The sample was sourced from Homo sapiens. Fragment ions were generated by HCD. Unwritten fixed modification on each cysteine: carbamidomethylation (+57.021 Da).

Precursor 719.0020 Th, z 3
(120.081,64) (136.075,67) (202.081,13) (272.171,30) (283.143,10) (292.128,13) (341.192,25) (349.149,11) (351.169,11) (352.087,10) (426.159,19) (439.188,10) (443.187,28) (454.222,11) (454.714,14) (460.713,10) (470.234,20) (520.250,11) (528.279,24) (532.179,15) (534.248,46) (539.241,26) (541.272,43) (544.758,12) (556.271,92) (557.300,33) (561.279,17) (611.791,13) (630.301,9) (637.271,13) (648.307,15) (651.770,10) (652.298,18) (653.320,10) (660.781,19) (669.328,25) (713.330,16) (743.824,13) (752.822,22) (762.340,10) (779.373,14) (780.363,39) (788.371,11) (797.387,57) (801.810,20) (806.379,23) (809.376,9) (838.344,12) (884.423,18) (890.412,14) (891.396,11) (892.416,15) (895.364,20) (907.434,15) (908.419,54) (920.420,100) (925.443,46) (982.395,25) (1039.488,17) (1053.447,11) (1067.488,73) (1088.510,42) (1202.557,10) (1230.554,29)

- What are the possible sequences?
  RFEQSASNFYQQQAEGHK
Chance of being right: 0.99

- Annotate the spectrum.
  {"immonium F": 120.081, "immonium Y": 136.075, "internal-SN": 202.081, "internal-YQ": 292.128, "y3+": 341.192, "internal-SNF": 349.149, "b6-H2O++": 351.169, "y8-H2O++": 454.222, "y8-NH3++": 454.714, "b8++": 460.713, "y4+": 470.234, "b9++": 534.248, "y5+": 541.272, "y9++": 544.758, "b4+": 561.279, "b5-H2O+": 630.301, "b5+": 648.307, "y6-NH3+": 652.298, "y6+": 669.328, "prec-NH3+++": 713.330, "y7-H2O+": 779.373, "y7-NH3+": 780.363, "b7-H2O+": 788.371, "y7+": 797.387, "b7+": 806.379, "y8-H2O+": 907.434, "y8-NH3+": 908.419, "b8+": 920.420, "y8+": 925.443, "a9+": 1039.488, "b9+": 1067.488, "y9+": 1088.510, "a10+": 1202.557, "b10+": 1230.554}